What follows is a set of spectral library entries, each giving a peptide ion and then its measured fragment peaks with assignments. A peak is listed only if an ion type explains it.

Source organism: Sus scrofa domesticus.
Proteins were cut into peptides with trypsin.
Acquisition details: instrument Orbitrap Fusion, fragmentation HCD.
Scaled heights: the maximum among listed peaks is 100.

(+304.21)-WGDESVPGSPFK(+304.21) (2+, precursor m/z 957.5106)
451.3130	70	y1
463.2921	21	a1
491.2888	37	b1
548.3076	8	b2
663.3368	55	b3
695.4348	55	y3
782.4673	13	y4
792.3784	29	b4
839.4863	9	y5
861.3993	30	b5-H2O
879.4095	71	b5
936.5427	100	y6
950.4867	24	a6
960.4720	31	b6-H2O
978.4797	54	b6
1201.5736	9	b9-H2O
Match confidence: confident